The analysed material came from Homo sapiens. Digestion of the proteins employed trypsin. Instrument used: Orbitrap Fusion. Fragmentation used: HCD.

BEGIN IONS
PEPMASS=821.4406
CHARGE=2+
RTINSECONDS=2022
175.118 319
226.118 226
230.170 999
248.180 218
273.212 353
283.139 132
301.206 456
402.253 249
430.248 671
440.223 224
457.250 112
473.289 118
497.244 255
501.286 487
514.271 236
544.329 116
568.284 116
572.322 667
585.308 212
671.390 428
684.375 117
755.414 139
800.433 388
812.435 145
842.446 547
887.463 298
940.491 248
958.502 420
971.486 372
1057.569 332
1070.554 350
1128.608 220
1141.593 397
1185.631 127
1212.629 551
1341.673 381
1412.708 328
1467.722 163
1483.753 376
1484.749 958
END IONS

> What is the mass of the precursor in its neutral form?
1640.867 Da, calculated as (m/z − 1.00728) × 2.

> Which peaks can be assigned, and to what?
175.118 y1 +R; 457.250 y4 +PQG; 514.271 y5 +G; 585.308 y6 +A; 684.375 y7 +V; 755.414 y8 +A; 842.446 y9 +S; 971.486 y10 +E; 1070.554 y11 +V; 1141.593 y12 +A; 1212.629 y13 +A; 1341.673 y14 +E; 301.206 b1 +[TMT6plex]-A; 430.248 b2 +E; 501.286 b3 +A; 572.322 b4 +A; 671.390 b5 +V; 800.433 b6 +E; 887.463 b7 +S; 958.502 b8 +A; 1057.569 b9 +V; 1128.608 b10 +A; 1185.631 b11 +G; 440.223 y4-NH3; 497.244 y5-NH3; 568.284 y6-NH3; 940.491 b8-H2O; 273.212 a1; 402.253 a2; 473.289 a3; 544.329 a4; 812.435 p-H2O 2+; 226.118 internal PQ; 283.139 internal GPQ; 230.170 cleaved tag

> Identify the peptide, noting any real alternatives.
[TMT6plex]-AEAAVESAVAGPQGR
Conf.: 0.99